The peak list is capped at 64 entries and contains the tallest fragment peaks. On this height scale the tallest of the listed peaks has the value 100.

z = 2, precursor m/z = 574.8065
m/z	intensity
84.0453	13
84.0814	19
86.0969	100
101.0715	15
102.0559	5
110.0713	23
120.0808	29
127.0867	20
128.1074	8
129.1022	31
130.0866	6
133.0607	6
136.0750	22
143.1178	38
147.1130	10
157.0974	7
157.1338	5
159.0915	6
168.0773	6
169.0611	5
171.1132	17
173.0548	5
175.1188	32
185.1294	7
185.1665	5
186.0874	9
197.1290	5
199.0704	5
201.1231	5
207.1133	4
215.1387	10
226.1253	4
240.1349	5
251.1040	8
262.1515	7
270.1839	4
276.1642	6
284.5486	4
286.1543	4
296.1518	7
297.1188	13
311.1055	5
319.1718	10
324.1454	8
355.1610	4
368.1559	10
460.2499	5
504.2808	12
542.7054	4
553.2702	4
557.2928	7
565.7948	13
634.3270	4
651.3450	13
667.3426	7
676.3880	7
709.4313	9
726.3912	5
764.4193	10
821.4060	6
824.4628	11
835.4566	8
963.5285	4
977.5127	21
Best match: QGQALFVETR (confidence 99%)
Molecular formula: C50H81N15O16; Monoisotopic mass: 1147.5986 Da; Matched intensity: 45%
Fragment ions: 84.0453 is E-H2O immonium; 86.0969 is L/I immonium; 101.0715 is a1; 102.0559 is E immonium; 120.0808 is F immonium; 157.1338 is internal-AL-CO; 168.0773 is b2-H2O; 169.0611 is b2-NH3; 175.1188 is y1; 185.1294 is internal-AL; 186.0874 is b2; 276.1642 is y2; 286.1543 is a3; 297.1188 is b3-NH3; 368.1559 is b4-NH3; 504.2808 is y4; 565.7948 is prec-H2O 2+; 634.3270 is y5-NH3; 651.3450 is y5; 726.3912 is b7-H2O; 764.4193 is y6; 835.4566 is y7; 963.5285 is y8

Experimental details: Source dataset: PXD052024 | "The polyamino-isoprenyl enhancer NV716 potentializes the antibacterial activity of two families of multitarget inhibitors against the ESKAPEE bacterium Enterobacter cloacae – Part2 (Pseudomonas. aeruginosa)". Source species: Pseudomonas aeruginosa BWHPSA046. Sample conditions: strain: PAO1; material: total cell lysate; extract: streptavidin enrichment of desthiobiotin-clicked proteins. Proteolysis: trypsin. These spectra were measured on Q Exactive Plus. Processing: isotope clusters collapsed and converted to charge 1; other peaks left as measured.